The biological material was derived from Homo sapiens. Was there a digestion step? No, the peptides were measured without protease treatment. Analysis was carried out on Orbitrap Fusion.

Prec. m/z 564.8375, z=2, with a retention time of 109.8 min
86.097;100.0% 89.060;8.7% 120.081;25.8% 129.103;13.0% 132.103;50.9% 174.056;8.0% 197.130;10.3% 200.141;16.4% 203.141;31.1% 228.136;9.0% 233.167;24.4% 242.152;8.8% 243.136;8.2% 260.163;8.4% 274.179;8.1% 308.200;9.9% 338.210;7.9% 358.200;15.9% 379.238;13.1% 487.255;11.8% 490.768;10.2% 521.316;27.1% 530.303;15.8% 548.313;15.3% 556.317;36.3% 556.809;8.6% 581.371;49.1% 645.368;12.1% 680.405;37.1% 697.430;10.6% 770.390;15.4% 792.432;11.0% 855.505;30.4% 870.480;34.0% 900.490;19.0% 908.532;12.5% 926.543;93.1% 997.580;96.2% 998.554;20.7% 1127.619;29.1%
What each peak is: 132.103 y1; 203.141 y2; 274.179 y3; 581.371 y6; 548.313 b5; 645.368 b6; 855.505 b8; 926.543 b9; 997.580 b10; 530.303 b5-18; 908.532 b9-18; 233.167 a2; 308.200 internal PPL; 379.238 internal PPLA; 86.097 immonium L/I; 120.081 immonium F
Best match: FLLSSPPLAAL - secure
Formula: C55H89N11O14 | Backbone bonds with an ion: 5 of 10 | Protein match: Homeobox protein Nkx-6.1 (NKX6-1, P78426) | Location: 15-25 | Protein's organism: Homo sapiens | Neutral mass: 1127.660 Da | Order taken from the database: F1-S5, P7-L8